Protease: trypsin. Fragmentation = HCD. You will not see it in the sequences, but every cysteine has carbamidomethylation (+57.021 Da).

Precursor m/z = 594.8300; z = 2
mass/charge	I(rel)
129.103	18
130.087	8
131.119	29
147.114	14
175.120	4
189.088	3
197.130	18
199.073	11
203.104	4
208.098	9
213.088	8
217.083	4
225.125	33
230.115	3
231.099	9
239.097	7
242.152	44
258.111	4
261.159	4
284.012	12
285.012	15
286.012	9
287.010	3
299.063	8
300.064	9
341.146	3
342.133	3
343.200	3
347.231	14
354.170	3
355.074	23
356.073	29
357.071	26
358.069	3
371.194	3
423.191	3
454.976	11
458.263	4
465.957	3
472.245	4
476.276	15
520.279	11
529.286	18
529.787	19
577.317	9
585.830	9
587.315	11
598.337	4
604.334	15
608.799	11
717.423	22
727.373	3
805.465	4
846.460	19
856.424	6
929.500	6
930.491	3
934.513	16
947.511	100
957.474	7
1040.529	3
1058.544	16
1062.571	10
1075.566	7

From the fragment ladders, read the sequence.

Since the precursor at m/z 594.8300 has charge 2+, its neutral mass is 1187.645 Da.

The y ladder begins at 19.018 (water plus a proton) and is read from the C-terminus:
y1 147.114: +128.096 = K
y3 347.231: +200.117 = possibly L/I + S, or T + V (order not shown)
y4 476.276: +129.045 = E
y5 604.334: +128.058 = Q
y6 717.423: +113.089 = L/I
y7 846.460: +129.037 = E
y8 947.511: +101.051 = T
y9 1075.566: +128.055 = Q
Gap from the last y ion to MH+: 113.09 = L/I

Series: b; read from: N-terminus; start: a proton (1.007):
b2 242.152: +241.145 = possibly L/I + Q (order not shown)
b3 343.200: +101.048 = T
b4 472.245: +129.045 = E

Sequence with mass gaps: LQTELQE(200.117 Da)K. Mass does not tell L from I, so L stands for either.

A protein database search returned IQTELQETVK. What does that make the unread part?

- TV: calculated 200.116, observed 200.117
The whole peptide comes to 1187.640 Da, against 1187.645 measured.

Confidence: firm, 99%
Explained peaks: 147.11 y1 | 347.23 y3 | 476.28 y4 | 604.33 y5 | 717.42 y6 | 846.46 y7 | 947.51 y8 | 1075.57 y9 | 242.15 b2 | 343.20 b3 | 472.25 b4 | 129.10 y1-H2O | 130.09 y1-NH3 | 458.26 y4-H2O | 587.32 y5-NH3 | 929.50 y8-H2O | 930.49 y8-NH3 | 1058.54 y9-NH3 | 529.29 y9-H2O++ | 225.13 b2-NH3 | 585.83 parent-H2O++ | 203.10 internal-TE-CO | 213.09 internal-TE-H2O | 230.12 internal-QT | 231.10 internal-TE | 258.11 internal-QE | 371.19 internal-ELQ | 529.79 y9-H2O++ isotope